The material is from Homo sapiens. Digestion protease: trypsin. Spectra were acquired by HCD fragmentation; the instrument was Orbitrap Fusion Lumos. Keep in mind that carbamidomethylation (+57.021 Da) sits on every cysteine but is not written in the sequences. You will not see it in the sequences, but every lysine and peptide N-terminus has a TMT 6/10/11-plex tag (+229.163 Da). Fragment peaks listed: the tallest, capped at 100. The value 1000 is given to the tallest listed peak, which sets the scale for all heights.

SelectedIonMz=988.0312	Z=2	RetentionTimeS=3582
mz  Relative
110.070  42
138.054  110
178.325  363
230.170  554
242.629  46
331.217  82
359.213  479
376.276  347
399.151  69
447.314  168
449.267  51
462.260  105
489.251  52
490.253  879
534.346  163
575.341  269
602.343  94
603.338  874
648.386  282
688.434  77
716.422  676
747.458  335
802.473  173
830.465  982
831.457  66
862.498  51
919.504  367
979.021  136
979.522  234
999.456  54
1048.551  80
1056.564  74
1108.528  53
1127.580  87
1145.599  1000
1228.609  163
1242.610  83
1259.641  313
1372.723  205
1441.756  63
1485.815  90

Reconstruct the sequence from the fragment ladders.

At charge 2+, a precursor m/z of 988.0312 gives a neutral mass of 1974.048 Da.

Reading the y ions from the C-terminus, with water plus a proton (19.018) as the start:
y1 376.276: +357.258 = K(+229.16)
y2 447.314: +71.038 = A
y3 534.346: +87.032 = S
y4 648.386: +114.040 = N
y5 747.458: +99.072 = V
y7 919.504: +172.046 = tentatively D + G, order unknown
y8 1048.551: +129.047 = E
y9 1145.599: +97.048 = P
y10 1259.641: +114.042 = N
y11 1372.723: +113.082 = L/I
y12 1485.815: +113.092 = L/I
Interval from the last y ion to the full peptide (MH+): 489.24 = tentatively E + M, after taking off the terminal +229.16, order unknown

b series, N-terminal end first, starting from the mass of a proton (1.007):
b1 359.213: +358.206 = E with the terminal +229.16
b2 490.253: +131.040 = M
b3 603.338: +113.085 = L/I
b4 716.422: +113.084 = L/I
b5 830.465: +114.043 = N
b7 1056.564: +226.099 = tentatively E + P, order unknown
b9 1228.609: +172.045 = tentatively D + G, order unknown

Sequence with mass gaps: EMLLNPE[172.045 Da]VNSAK. Read L as L or I.

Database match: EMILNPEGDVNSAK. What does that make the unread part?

172.045 = GD (calculated 172.048)
The whole peptide comes to 1974.050 Da, against 1974.048 measured.

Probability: 99%
Labelled peaks: 376.276 is y1, 447.314 is y2, 534.346 is y3, 648.386 is y4, 747.458 is y5, 919.504 is y7, 1048.551 is y8, 1145.599 is y9, 1259.641 is y10, 1372.723 is y11, 1485.815 is y12, 359.213 is b1, 490.253 is b2, 603.338 is b3, 716.422 is b4, 830.465 is b5, 1056.564 is b7, 1228.609 is b9, 1127.580 is y9-18, 1242.610 is y10-17, 331.217 is a1, 462.260 is a2, 575.341 is a3, 802.473 is a5, 979.021 is precursor-18^2, 979.522 is precursor-17^2, 399.151 is internal PEGD, 230.170 is whole tag